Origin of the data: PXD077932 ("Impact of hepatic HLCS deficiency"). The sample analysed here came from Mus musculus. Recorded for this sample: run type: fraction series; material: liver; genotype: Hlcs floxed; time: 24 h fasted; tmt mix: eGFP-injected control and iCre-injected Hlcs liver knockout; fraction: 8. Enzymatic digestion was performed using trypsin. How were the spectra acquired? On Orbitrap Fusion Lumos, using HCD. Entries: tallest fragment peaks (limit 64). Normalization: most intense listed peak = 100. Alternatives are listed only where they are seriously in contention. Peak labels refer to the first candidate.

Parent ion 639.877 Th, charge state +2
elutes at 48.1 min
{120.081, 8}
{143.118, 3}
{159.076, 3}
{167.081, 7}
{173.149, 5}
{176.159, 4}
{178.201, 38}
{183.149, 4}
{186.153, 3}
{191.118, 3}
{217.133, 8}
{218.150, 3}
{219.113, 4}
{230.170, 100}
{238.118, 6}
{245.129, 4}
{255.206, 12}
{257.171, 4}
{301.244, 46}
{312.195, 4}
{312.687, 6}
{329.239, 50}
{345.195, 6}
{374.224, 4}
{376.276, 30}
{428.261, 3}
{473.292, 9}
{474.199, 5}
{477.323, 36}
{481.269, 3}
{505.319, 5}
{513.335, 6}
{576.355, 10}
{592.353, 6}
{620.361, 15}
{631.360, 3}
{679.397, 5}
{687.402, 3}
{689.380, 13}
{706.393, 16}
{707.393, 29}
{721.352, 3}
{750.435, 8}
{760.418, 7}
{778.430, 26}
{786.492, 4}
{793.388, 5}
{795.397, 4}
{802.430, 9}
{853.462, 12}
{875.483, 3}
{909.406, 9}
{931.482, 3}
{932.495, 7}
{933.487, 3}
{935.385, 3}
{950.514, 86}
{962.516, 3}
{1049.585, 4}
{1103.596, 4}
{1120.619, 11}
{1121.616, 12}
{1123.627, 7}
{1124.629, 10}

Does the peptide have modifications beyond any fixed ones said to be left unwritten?
Yes, it bears a TMT 6/10/11-plex tag on the N-terminus and a TMT 6/10/11-plex tag on K7.

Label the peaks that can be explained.
ion	m/z
F immonium	120.08
internal PF-CO	217.13
tag ion	230.17
internal PF	245.13
a(1)	301.24
b(1)	329.24
y(1)	376.28
internal PFND	474.20
y(2)	477.32
y(3)	592.35
precursor-NH3(2+)	631.36
b(4)	687.40
y(4)	706.39
b(5)	802.43
y(5)	853.46
y(6)-H2O	932.50
y(6)-NH3	933.49
y(6)	950.51

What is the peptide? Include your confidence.
[TMT6plex]-VPFNDTK[TMT6plex], high

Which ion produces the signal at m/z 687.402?
Ion b(4) is the peak at m/z 687.402: the first 4 residues (VPFN), charge 1+.